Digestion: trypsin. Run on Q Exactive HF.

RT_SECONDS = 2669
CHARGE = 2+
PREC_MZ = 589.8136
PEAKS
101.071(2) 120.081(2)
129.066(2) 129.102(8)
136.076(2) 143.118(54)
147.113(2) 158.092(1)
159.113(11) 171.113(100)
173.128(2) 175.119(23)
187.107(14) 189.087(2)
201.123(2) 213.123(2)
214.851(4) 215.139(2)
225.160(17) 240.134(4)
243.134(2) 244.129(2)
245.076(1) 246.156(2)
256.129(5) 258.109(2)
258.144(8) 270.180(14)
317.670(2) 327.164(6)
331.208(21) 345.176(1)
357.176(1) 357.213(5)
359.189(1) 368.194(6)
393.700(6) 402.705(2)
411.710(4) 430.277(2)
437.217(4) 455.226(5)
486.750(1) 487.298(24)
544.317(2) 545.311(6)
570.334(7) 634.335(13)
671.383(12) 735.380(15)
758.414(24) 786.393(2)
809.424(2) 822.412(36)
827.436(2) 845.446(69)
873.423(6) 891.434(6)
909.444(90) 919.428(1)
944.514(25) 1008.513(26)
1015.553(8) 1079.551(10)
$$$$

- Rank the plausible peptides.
  VAVSSTM[Oxidation]GVGVR
Probability: 99%

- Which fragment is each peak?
  175.119 y1, 331.208 y3, 430.277 y4, 487.298 y5, 634.335 y6, 317.670 y6(2+), 735.380 y7, 368.194 y7(2+), 822.412 y8, 411.710 y8(2+), 909.444 y9, 455.226 y9(2+), 1008.513 y10, 1079.551 y11, 171.113 b2, 270.180 b3, 357.213 b4, 158.092 y1-NH3, 570.334 y6-CH4SO, 671.383 y7-CH4SO, 359.189 y7-H2O(2+), 758.414 y8-CH4SO, 402.705 y8-H2O(2+), 845.446 y9-CH4SO, 891.434 y9-H2O, 944.514 y10-CH4SO, 1015.553 y11-CH4SO, 143.118 a2, 159.113 int. VS-CO, 187.107 int. VS, 189.087 int. ST, 240.134 int. AVS-H2O, 258.144 int. AVS, 345.176 int. AVSS

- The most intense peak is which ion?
  The peak at m/z 171.113 comes from b2, that is, the first 2 residues (VA), charge 1+.

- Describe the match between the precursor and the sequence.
  The theoretical value, m/z 589.8135, yields a relative error of +0.1 ppm.

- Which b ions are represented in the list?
  b2, b3 and b4.